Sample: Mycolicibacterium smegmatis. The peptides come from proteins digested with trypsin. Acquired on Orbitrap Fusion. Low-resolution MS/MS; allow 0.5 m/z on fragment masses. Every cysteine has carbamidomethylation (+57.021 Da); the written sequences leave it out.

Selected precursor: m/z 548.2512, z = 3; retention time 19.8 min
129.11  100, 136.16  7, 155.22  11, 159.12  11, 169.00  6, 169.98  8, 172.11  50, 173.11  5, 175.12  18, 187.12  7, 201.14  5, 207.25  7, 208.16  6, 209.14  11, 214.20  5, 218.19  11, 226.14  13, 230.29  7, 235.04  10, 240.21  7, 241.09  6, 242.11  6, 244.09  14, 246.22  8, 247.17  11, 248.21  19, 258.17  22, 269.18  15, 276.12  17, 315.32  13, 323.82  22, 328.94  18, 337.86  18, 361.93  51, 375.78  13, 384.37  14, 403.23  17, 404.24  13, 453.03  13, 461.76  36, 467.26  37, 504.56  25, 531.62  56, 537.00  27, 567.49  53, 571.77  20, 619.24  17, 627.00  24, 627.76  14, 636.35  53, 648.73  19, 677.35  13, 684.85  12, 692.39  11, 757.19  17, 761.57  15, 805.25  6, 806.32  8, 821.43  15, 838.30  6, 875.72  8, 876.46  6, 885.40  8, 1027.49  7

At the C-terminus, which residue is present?
Lysine, symbol K.

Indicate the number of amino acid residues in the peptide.
Number of residues: 13.

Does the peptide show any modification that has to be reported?
The answer is no.

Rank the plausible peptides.
HRQDHMQEAYAEK (confidence 0.99)

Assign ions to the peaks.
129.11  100 y1-H2O, 136.16  7 immonium Y, 155.22  11 ?, 159.12  11 ?, 169.00  6 ?, 169.98  8 ?, 172.11  50 ?, 173.11  5 ?, 175.12  18 ?, 187.12  7 ?, 201.14  5 ?, 207.25  7 ?, 208.16  6 ?, 209.14  11 ?, 214.20  5 ?, 218.19  11 ?, 226.14  13 ?, 230.29  7 ?, 235.04  10 ?, 240.21  7 ?, 241.09  6 ?, 242.11  6 ?, 244.09  14 ?, 246.22  8 ?, 247.17  11 ?, 248.21  19 ?, 258.17  22 y2-H2O, 269.18  15 b4 2+ or b6 3+, 276.12  17 y2, 315.32  13 ?, 323.82  22 ?, 328.94  18 ?, 337.86  18 b5 2+, 361.93  51 ?, 375.78  13 ?, 384.37  14 ?, 403.23  17 b6 2+, 404.24  13 ?, 453.03  13 ?, 461.76  36 ?, 467.26  37 b7 2+, 504.56  25 ?, 531.62  56 b8 2+, 537.00  27 ?, 567.49  53 b9 2+, 571.77  20 ?, 619.24  17 ?, 627.00  24 ?, 627.76  14 ?, 636.35  53 ?, 648.73  19 b10 2+, 677.35  13 ?, 684.85  12 ?, 692.39  11 ?, 757.19  17 ?, 761.57  15 ?, 805.25  6 b6, 806.32  8 ?, 821.43  15 ?, 838.30  6 y7, 875.72  8 ?, 876.46  6 ?, 885.40  8 ?, 1027.49  7 ?

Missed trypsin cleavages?
Yes, 1; the enzyme did not cut after R2.

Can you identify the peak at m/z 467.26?
Ion b7 2+ is the peak at m/z 467.26: the first 7 residues (HRQDHMQ), charge 2+.